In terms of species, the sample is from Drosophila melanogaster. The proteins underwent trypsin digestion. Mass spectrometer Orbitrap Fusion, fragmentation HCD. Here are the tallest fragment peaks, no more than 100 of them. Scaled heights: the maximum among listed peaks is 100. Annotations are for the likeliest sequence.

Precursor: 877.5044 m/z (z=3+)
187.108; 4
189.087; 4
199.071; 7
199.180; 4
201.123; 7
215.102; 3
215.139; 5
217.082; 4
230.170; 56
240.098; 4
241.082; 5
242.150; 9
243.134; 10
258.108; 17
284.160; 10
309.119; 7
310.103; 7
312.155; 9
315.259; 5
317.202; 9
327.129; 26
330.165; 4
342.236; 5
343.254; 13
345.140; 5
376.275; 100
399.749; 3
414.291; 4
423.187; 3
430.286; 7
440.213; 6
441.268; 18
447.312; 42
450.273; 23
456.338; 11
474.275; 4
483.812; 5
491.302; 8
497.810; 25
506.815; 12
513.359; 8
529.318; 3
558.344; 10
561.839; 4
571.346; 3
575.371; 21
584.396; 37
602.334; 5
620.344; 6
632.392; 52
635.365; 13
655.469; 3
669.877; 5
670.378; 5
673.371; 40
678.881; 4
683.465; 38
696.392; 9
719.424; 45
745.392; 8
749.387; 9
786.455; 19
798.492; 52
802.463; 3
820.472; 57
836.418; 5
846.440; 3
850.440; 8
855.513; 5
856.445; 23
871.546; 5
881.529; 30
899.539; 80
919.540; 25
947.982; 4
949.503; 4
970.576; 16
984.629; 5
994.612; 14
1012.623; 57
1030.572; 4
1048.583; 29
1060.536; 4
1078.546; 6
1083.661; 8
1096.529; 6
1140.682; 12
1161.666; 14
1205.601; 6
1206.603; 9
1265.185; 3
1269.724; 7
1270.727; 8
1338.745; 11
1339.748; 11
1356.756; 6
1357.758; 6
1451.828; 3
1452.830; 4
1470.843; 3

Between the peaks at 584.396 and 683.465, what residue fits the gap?
Between the peaks lies a gap of 99.069, matching valine (V), for which the residue mass is 99.068.

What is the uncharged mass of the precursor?
It comes to 2629.491 Da, via (m/z − 1.00728) × 3.

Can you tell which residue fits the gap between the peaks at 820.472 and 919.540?
Here the gap is 99.068, a match for valine (V) with its residue mass of 99.068.

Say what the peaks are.
187.108 internal VD-CO, 189.087 internal TS, 199.071 internal DT-H2O, 201.123 internal SL, 215.102 internal VD, 215.139 internal TL, 217.082 internal DT, 230.170 whole tag, 240.098 internal QE-H2O, 242.150 internal LQ, 243.134 internal IE, 258.108 internal QE, 312.155 internal DTL-H2O, 315.259 a1, 327.129 internal QES-H2O, 330.165 internal DTL, 343.254 b1, 345.140 internal QES, 376.275 y1, 430.286 y2-NH3, 447.312 y2, 456.338 b2, 513.359 b3, 558.344 y3-NH3, 575.371 y3, 584.396 b4, 632.392 y4, 655.469 a5, 683.465 b5, 719.424 y5, 798.492 b6, 802.463 y6-H2O, 820.472 y6, 871.546 a7, 881.529 b7-H2O, 899.539 b7, 919.540 y7, 984.629 a8, 994.612 b8-H2O, 1012.623 b8, 1030.572 y8-H2O, 1048.583 y8, 1140.682 b9, 1161.666 y9, 1269.724 b10, 1270.727 b10 iso1, 1338.745 b11-H2O, 1339.748 b11-H2O iso1, 1356.756 b11, 1357.758 b11 iso1, 1451.828 b12-H2O, 1452.830 b12-H2O iso1

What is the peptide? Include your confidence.
[+229.1629]-ILGAVDTLQESLIEVTSGQAK[+229.1629] - 99%